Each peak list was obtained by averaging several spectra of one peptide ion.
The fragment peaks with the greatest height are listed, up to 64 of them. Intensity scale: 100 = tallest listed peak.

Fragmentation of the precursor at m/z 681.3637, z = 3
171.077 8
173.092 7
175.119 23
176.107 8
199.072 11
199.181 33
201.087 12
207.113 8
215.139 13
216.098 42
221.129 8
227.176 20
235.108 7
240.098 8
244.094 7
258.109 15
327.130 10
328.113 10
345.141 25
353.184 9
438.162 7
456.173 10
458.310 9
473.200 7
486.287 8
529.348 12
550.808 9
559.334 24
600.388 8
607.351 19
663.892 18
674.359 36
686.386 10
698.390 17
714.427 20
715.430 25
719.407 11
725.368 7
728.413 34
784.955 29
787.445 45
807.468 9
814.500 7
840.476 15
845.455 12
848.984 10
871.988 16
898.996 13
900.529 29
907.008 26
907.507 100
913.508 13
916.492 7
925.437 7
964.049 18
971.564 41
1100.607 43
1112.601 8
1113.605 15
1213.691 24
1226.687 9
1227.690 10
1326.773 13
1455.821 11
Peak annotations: int EA-CO at 173.092 | y1 at 175.119 | b2-H2O at 199.072 | int LL-CO at 199.181 | int EA at 201.087 | int DQ-CO at 216.098 | int LL at 227.176 | int EQ-H2O at 240.098 | int DQ at 244.094 | int EQ at 258.109 | b3-H2O at 328.113 | b4-H2O at 456.173 | y8++ at 486.287 | y9++ at 550.808 | y4 at 559.334 | y10++ at 607.351 | y11++ at 663.892 | y5 at 674.359 | y12-H2O++ at 719.407 | y12++ at 728.413 | y13++ at 784.955 | y6 at 787.445 | y14-NH3++ at 840.476 | y14++ at 848.984 | y7 at 900.529 | y15++ at 913.508 | y8 at 971.564 | y9 at 1100.607 | y10 at 1213.691 | y11 at 1326.773 | y12 at 1455.821
Sequence: TN(+0.98)EQIELLEALLDQQKR 85% / TNEQ(+0.98)IELLEALLDQQKR 10%
Positional isomers that this scan does not fully resolve.
Molecular formula: C87H148N24O32
Theoretical neutral mass: 2041.0691 Da
Bond coverage: 13 of 16
Protein match: Uncharacterized protein YebO (yebO, P64499)
Position in protein: 39-55
Order not fixed by the main ion series: T1-N2, Q14-K16

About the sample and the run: The sample under study is from Escherichia coli. Acquired with HCD fragmentation.